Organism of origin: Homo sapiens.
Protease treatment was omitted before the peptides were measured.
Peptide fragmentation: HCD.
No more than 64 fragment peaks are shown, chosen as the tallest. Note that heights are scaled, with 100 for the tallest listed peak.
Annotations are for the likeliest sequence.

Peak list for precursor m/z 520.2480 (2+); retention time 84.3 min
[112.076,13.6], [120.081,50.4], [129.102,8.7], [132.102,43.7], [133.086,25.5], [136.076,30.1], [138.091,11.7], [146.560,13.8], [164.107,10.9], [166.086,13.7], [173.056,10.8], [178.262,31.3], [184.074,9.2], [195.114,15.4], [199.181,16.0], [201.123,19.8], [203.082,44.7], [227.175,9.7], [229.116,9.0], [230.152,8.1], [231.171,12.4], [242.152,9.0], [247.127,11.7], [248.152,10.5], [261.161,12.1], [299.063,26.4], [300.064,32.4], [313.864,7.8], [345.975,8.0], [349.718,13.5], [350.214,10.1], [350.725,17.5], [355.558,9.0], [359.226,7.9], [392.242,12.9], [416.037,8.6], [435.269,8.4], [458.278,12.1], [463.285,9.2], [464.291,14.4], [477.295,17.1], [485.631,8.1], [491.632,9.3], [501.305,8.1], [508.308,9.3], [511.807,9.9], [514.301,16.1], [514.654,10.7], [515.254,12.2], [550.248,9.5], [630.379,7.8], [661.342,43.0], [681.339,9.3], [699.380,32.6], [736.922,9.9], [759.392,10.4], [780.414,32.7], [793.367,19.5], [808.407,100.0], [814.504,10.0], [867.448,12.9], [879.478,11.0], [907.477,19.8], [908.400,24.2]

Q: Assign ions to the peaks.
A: 132.102: y1, 247.127: y2, 681.339: y5, 780.414: y6, 867.448: y7, 173.056: b2, 515.254: b5, 793.367: b7, 908.400: b8, 229.116: y2-18, 550.248: internal-RMFD, 120.081: F immonium

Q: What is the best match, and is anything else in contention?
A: DGSVRMFDL
Assignment confidence: 0.99
Runners-up: none close